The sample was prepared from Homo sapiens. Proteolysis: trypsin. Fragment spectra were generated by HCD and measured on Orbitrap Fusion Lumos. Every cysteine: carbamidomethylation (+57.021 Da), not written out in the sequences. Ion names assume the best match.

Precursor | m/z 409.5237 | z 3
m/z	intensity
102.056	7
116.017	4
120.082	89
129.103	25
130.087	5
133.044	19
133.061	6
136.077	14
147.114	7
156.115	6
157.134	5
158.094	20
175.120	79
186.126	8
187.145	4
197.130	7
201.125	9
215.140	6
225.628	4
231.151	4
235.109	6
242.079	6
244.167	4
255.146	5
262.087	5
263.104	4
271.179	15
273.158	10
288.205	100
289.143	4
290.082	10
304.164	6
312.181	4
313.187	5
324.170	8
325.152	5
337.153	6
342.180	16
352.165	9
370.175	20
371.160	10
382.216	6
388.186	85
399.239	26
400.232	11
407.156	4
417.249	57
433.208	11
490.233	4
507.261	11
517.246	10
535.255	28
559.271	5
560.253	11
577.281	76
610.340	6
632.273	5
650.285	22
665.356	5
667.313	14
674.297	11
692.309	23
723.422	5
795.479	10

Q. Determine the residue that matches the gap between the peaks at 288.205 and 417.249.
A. The observed gap, 129.044, agrees with the residue mass of glutamate (E), 129.043.

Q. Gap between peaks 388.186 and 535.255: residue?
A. The observed gap, 147.069, agrees with the residue mass of phenylalanine (F), 147.068.

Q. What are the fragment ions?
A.
  175.12 y1+
  288.21 y2+
  417.25 y3+
  577.28 y4+
  289.14 y4++
  692.31 y5+
  186.13 b2+
  273.16 b3+
  388.19 b4+
  535.26 b5+
  650.29 b6+
  158.09 y1-NH3+
  271.18 y2-NH3+
  399.24 y3-H2O+
  559.27 y4-H2O+
  560.25 y4-NH3+
  674.30 y5-H2O+
  255.15 b3-H2O+
  370.18 b4-H2O+
  371.16 b4-NH3+
  517.25 b5-H2O+
  632.27 b6-H2O+
  507.26 a5+
  235.11 int(DF-CO)
  262.09 int(CE-CO)
  263.10 int(DF)
  290.08 int(CE)
  102.06 imm. E
  120.08 imm. F
  133.04 imm. C(cam)

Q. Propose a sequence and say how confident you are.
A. KGSDFDCELR
How sure: secure
Runners-up: none

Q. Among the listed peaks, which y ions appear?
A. y1, y2, y3, y4 and y5.

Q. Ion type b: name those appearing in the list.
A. b2, b3, b4, b5 and b6.